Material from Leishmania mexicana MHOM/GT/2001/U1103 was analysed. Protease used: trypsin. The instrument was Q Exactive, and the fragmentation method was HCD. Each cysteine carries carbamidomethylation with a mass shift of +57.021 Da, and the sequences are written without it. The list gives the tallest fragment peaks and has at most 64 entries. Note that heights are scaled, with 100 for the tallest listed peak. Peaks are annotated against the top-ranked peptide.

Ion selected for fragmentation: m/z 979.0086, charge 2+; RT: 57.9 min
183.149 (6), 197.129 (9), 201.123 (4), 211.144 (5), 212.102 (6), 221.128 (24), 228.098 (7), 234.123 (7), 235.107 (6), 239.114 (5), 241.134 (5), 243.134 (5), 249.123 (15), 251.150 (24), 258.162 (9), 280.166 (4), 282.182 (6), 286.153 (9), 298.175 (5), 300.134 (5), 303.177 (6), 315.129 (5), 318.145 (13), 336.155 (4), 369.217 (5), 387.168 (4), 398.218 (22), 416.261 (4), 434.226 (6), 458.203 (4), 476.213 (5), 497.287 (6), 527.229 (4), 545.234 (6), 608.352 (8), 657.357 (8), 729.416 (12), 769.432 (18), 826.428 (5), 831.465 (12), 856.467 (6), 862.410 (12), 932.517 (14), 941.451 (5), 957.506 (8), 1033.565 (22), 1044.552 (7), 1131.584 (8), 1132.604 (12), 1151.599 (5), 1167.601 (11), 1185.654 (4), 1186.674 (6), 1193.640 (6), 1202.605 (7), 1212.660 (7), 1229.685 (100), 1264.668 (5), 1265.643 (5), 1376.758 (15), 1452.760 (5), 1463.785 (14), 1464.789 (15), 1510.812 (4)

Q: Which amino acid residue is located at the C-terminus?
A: Arginine (R)

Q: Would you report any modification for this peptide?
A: No reportable modification.

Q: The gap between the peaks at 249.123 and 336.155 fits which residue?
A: That is a gap of 87.032, so it matches serine (S) (residue mass 87.032).

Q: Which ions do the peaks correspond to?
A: {"303.177": "y2", "416.261": "y3", "831.465": "y8", "932.517": "y9", "1033.565": "y10", "1229.685": "y12", "1376.758": "y13", "1463.785": "y14", "249.123": "b2", "336.155": "b3", "286.153": "y2-NH3", "1212.660": "y12-NH3", "318.145": "b3-H2O", "476.213": "b5-H2O", "221.128": "a2", "197.129": "int(PV)", "201.123": "int(VT)", "235.107": "int(FS)", "280.166": "int(PVT-H2O)", "298.175": "int(PVT)", "1464.789": "y14+i"}

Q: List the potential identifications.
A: TFSSASFPVTTGSSALLQR (prob. 99%)

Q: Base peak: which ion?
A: The peak at m/z 1229.685 belongs to y12, i.e. the last 12 residues (PVTTGSSALLQR), charge 1+.

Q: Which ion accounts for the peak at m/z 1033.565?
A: The peak at m/z 1033.565 is the ion y10, which here means the last 10 residues (TTGSSALLQR), charge 1+.

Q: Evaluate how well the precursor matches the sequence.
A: That is an error of +3.8 ppm, since the calculated m/z is 979.0049.